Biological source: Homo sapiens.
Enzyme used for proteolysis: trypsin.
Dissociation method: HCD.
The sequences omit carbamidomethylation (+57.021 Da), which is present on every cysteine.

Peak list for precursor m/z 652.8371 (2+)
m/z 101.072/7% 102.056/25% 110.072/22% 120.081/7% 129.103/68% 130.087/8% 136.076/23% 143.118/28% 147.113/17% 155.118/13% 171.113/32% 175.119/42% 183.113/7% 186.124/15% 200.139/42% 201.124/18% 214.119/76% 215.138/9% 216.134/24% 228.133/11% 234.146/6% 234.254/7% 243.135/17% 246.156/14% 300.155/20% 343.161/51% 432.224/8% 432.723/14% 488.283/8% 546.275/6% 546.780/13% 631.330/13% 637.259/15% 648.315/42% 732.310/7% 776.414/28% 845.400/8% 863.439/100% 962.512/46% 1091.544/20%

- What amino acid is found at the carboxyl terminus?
  R (arginine).

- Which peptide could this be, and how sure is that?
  {"[Carbamyl]-GLEVSKCEIAR": "high, 99%"}

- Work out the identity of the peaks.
  immonium E 102.056
y1 175.119
a2 186.124
b2 214.119
internal LE-28 215.138
internal SK 216.134
internal LE 243.135
y2 246.156
b3 343.161
y7^2 432.224
y4 488.283
y9^2 546.275
y5 648.315
y6 776.414
y7 863.439
y8 962.512
y9 1091.544

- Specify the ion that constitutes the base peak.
  Ion y7 is the peak at m/z 863.439: the last 7 residues (SKCEIAR), charge 1+.